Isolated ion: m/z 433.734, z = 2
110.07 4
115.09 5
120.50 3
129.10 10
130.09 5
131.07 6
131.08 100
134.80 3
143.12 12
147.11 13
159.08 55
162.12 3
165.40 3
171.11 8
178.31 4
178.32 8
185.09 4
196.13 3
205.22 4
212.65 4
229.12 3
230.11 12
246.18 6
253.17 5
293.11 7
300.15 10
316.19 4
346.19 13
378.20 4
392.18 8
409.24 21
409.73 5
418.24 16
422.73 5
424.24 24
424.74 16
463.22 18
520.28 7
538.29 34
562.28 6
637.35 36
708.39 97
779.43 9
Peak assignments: a2 (131.08); y6 (708.39); b2 (159.08); y5 (637.35); y4 (538.29); int(AVEY) (463.22); y1 (147.11); int(AV-CO) (143.12); b3 (230.11); int(AVE) (300.15); y1-H2O (129.10); y7 (779.43); int(VEY) (392.18); int(AV) (171.11); int(EY) (293.11); y4-H2O (520.28); y2 (246.18); y1-NH3 (130.09); int(VE) (229.12)
Shortlist:
1. SAAVEYVK | 0.99
PTMs: none | Molecular formula: C39H63N9O13 | Calculated monoisotopic mass: 865.4545 Da | Matched intensity: 72% | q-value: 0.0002 | Stretches of unproven order: E5-Y6

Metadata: Species in the dataset: Yarrowia lipolytica and Rhodotorula toruloides. Experimental condition: strain: IFO0880; material: cells; method: label-free data-dependent acquisition, Orbitrap Fusion Lumos. Digested with trypsin. The data were collected using HCD fragmentation.